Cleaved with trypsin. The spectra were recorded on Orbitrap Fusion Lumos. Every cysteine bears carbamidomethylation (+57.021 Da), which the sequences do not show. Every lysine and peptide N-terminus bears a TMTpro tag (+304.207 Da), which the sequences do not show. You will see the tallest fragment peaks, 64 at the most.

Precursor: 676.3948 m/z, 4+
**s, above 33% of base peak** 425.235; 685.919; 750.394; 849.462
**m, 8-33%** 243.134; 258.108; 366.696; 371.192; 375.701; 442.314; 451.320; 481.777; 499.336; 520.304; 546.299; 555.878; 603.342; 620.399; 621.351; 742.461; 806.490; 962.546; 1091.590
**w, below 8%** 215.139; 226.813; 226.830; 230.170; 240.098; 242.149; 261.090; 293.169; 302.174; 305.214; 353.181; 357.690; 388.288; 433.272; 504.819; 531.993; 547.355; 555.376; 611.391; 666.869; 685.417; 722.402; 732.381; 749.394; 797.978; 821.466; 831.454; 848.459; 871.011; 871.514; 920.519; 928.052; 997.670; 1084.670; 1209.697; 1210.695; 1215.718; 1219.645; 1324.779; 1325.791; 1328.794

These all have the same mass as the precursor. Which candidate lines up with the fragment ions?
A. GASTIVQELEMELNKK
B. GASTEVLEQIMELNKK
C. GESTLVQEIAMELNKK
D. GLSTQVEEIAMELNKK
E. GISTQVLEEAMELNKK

The peptide is GASTEVLEQIMELNKK (B). The b and y ions that match come to 11 for A, 18 for B, 7 for C, 7 for D and 7 for E.

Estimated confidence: 99%
Matched peaks:
| m/z | ion |
|---|---|
| 215.139 | LE-CO internal |
| 240.098 | EQ-H2O internal |
| 242.149 | QI internal |
| 243.134 | LE internal |
| 258.108 | EQ internal |
| 261.090 | ME internal |
| 305.214 | cleaved tag |
| 353.181 | LEQ-H2O internal |
| 371.192 | LEQ internal |
| 433.272 | b2 |
| 442.314 | y2++ |
| 451.320 | y1 |
| 499.336 | y3++ |
| 520.304 | b3 |
| 547.355 | NK internal |
| 555.878 | y4++ |
| 603.342 | b4-H2O |
| 611.391 | y5-H2O++ |
| 620.399 | y5++ |
| 621.351 | b4 |
| 685.919 | y6++ |
| 722.402 | a5 |
| 732.381 | b5-H2O |
| 742.461 | y7++ |
| 750.394 | b5 |
| 797.978 | y8-NH3++ |
| 806.490 | y8++ |
| 821.466 | a6 |
| 831.454 | b6-H2O |
| 849.462 | b6 |
| 871.011 | y9++ |
| 871.514 | y9++ M+1 |
| 962.546 | b7 |
| 997.670 | y3 |
| 1091.590 | b8 |
| 1219.645 | b9 |